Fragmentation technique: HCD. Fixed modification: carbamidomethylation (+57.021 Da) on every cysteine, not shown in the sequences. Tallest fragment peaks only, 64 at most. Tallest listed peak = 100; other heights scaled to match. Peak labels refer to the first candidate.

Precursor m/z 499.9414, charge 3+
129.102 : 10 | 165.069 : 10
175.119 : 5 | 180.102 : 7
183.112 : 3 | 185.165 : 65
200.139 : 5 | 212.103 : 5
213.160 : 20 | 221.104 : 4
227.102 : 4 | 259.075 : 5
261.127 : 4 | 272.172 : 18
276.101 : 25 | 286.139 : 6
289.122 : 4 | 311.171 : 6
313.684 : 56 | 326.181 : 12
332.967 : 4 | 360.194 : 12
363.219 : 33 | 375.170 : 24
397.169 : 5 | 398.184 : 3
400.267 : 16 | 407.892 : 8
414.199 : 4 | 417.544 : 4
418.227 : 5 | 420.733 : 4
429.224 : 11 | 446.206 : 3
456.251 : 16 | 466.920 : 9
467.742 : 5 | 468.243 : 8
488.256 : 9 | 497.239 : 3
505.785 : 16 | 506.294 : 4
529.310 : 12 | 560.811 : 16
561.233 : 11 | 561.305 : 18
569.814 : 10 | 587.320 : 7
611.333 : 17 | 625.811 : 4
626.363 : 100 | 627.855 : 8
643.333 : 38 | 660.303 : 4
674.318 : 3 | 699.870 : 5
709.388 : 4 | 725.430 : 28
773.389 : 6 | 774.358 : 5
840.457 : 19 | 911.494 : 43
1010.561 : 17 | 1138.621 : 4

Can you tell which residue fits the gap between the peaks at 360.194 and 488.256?
Here the gap is 128.062, a match for glutamine (Q) with its residue mass of 128.059.

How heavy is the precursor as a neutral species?
1496.802 Da = 3 × (m/z − 1.00728).

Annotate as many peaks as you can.
175.119 is y1 +R, 272.172 is y2 +P, 400.267 is y3 +K, 529.310 is y4 +E, 626.363 is y5 +P, 313.684 is y5++, 725.430 is y6 +V, 363.219 is y6++, 840.457 is y7 +D, 420.733 is y7++, 911.494 is y8 +A, 456.251 is y8++, 1010.561 is y9 +V, 505.785 is y9++, 1138.621 is y10 +Q, 569.814 is y10++, 643.333 is y11++ +M(ox), 429.224 is y11+++, 699.870 is y12++ +I, 466.920 is y12+++, 213.160 is b2 +VI, 360.194 is b3 +M(ox), 488.256 is b4 +Q, 587.320 is b5 +V, 773.389 is b7 +AD, 560.811 is y10-H2O++, 561.305 is y10-NH3++, 611.333 is y11-CH4SO++, 709.388 is b7-CH4SO, 185.165 is a2, 227.102 is int PE, 261.127 is int IM(ox), 276.101 is int M(ox)Q, 286.139 is int VAD, 375.170 is int M(ox)QV, 414.199 is int QVAD, 446.206 is int M(ox)QVA

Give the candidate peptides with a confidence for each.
{"VIM(ox)QVADVPEKPR": 0.99}